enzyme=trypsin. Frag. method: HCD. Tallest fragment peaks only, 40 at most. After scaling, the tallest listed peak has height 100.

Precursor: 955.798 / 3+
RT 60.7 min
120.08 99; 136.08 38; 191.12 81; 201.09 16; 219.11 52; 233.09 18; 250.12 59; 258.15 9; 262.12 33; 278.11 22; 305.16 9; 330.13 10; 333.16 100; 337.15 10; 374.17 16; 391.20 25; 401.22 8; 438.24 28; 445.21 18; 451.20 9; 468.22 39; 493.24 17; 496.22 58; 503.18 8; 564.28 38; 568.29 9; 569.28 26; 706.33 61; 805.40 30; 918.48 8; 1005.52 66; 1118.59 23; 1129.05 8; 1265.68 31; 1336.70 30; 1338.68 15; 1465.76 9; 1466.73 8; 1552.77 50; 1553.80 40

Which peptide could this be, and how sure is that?
AFNYIAEEFDISEAFISIVHMYQK
P(correct): 0.99
Not ruled out: n/a

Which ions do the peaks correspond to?
333.16: b3, 120.08: imm(F), 191.12: a2, 1005.52: y8, 706.33: y5, 250.12: internal-NY-28, 496.22: b4, 219.11: b2, 1552.77: y13, 468.22: a4, 136.08: imm(Y), 262.12: internal-FN, 1265.68: y10, 805.40: y6, 1336.70: y11, 438.24: y3, 569.28: y4, 391.20: internal-NYI, 1118.59: y9, 278.11: internal-NY, 201.09: internal-AE, 330.13: internal-AEE, 305.16: a3, 1465.76: y12, 258.15: y2-17, 1129.05: y19^2, 918.48: y7

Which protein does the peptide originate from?
UDP-glucose:glycoprotein glucosyltransferase 2 (UGGT2, Q9NYU1), residues 540 to 563.

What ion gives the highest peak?
That peak, m/z 333.16, is b3: the first 3 residues (AFN), charge 1+.

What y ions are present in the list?
y3, y4, y5, y6, y7, y8, y9, y10, y11, y12, y13 and y19.